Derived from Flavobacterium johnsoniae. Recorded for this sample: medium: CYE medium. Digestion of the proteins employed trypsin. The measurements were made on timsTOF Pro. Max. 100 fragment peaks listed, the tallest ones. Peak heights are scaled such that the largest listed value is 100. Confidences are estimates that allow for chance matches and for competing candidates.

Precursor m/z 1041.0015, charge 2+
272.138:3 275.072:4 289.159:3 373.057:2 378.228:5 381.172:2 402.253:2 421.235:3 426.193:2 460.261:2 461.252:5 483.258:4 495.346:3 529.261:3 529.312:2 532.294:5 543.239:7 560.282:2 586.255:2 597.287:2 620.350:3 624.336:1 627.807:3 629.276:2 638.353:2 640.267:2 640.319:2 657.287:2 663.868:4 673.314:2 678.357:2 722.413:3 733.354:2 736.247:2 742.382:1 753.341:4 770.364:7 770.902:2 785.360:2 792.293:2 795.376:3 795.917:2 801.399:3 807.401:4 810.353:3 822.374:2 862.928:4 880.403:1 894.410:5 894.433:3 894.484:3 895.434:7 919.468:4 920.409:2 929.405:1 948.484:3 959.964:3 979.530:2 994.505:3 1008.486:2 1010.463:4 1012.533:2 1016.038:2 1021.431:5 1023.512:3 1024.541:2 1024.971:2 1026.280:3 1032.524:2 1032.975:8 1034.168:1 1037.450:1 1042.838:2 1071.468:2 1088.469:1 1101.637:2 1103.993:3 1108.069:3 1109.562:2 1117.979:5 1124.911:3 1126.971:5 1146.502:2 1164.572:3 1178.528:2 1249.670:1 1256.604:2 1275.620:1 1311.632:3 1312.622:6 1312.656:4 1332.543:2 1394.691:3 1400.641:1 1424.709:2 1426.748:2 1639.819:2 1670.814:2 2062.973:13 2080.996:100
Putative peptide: NEIGENLGNFVSEEFLNR - near certain, 99%
Formula: C90H137N25O32 | Calculated monoisotopic mass: 2079.9861 Da | Precursor mass error: +1.1 ppm | Neutral mass: 2079.988 Da | Stretches of unproven order: N1-E2, G4-E5, N9-V11, E14-F15, N17-R18
Interpreted peaks:
| m/z | ion |
|---|---|
| 289.16 | y2 |
| 402.25 | y3 |
| 678.36 | y5 |
| 807.40 | y6 |
| 894.43 | y7 |
| 627.81 | y10(2+) |
| 1311.63 | y11 |
| 1424.71 | y12 |
| 862.93 | y15(2+) |
| 919.47 | y16(2+) |
| 543.24 | b5 |
| 657.29 | b6 |
| 770.36 | b7 |
| 272.14 | y2-NH3 |
| 532.29 | y4-NH3 |
| 640.27 | b6-NH3 |
| 753.34 | b7-NH3 |
| 810.35 | b8-NH3 |
| 1071.47 | b10-NH3 |
| 1256.60 | b12-H2O |
| 2081.00 | precursor |